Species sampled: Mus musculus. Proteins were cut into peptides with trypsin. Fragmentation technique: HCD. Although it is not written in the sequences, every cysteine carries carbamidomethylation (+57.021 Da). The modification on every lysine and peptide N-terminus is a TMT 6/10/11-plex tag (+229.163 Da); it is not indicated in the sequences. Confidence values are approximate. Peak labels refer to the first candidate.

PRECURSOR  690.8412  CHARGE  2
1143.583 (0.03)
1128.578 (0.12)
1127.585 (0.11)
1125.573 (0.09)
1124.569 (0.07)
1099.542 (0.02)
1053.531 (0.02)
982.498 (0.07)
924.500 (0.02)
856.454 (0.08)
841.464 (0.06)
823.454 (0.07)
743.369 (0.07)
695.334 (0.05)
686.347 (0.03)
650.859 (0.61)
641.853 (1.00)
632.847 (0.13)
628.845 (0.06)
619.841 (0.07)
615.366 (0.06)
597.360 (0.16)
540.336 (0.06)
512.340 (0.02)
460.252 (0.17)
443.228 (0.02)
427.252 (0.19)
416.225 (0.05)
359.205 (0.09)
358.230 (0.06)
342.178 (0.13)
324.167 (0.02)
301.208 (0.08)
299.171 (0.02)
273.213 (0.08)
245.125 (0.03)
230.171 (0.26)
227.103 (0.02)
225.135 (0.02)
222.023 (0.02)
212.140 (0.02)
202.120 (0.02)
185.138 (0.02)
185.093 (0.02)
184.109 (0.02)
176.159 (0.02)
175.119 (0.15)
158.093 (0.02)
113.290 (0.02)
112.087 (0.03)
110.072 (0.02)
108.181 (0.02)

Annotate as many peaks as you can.
y1 +R = 175.119, y3 +PS = 359.205, y4 +T = 460.252, y6 +PE = 686.347, y7 +G = 743.369, y8 +L = 856.454, b1 +A = 301.208, b2 +G = 358.230, b5 +S[Phospho]LG = 695.334, y1-NH3 = 158.093, y2-NH3 = 245.125, y3-NH3 = 342.178, y4-NH3 = 443.228, y10-H3PO4 = 982.498, b3-H3PO4 = 427.252, b4-H3PO4 = 540.336, b5-H3PO4 = 597.360, b7-H3PO4 = 823.454, b8-H3PO4 = 924.500, a1 = 273.213, parent-H3PO4++ = 641.853, int PS = 185.093, int PE = 227.103, immonium R-NH3 = 112.087, intact tag = 230.171

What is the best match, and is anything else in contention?
* AGS[Phospho]LGPETPSR: 99%

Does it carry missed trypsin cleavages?
The peptide contains none.

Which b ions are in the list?
b1, b2 and b5.

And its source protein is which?
Serine/threonine-protein kinase WNK2 (Wnk2, Q3UH66), residues 1795 to 1805.